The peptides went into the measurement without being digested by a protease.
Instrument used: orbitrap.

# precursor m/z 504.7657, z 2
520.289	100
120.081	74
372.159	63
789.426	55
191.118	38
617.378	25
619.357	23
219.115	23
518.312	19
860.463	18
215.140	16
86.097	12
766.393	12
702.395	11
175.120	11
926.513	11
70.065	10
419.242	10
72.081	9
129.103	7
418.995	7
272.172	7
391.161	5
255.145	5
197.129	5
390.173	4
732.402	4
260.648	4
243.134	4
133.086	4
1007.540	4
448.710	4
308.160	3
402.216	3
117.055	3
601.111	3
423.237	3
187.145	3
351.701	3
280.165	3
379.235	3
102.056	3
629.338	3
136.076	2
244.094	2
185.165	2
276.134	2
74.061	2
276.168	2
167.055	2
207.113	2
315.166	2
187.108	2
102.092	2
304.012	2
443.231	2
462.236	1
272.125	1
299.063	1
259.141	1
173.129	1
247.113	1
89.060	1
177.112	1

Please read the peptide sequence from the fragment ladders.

The 2+ precursor at m/z 504.7657 corresponds to a neutral mass of 1007.517 Da.

The y series goes from the C-terminus, and its starting value is water plus a proton (19.018):
y1 175.120: +156.102 = R
y2 276.168: +101.048 = T
y3 423.237: +147.069 = F
y4 520.289: +97.052 = P
y5 619.357: +99.068 = V
y6 766.393: +147.036 = M(+15.99)
The last y ion falls 242.13 short of MH+, which corresponds to possibly E + L/I, or K + N

In the b series, reading runs from the N-terminus and begins at a proton (1.007):
b2 243.134: +242.127 = possibly E + L/I, or K + N
b3 390.173: +147.039 = M(+15.99)

Combined: [242.127]M[+15.9949]VPFTR. These steps give only the mass of each gap.

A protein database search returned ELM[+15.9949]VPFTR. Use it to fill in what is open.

242.127 Da is EL, whose residues add up to 242.127.
The peptide's calculated mass is 1007.511 Da.

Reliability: fairly confident, 95%
Annotated peaks:
520.289	y4
120.081	imm. F
372.159	b3-H2O
619.357	y5
215.140	a2
86.097	imm. L/I
766.393	y6
702.395	y6-CH4SO
175.120	y1
70.065	imm. P
72.081	imm. V
197.129	int(VP)
390.173	b3
260.648	y4++
243.134	b2
423.237	y3
102.056	a1
74.061	imm. T
276.168	y2
259.141	y2-NH3
247.113	int(M[+15.9949]V)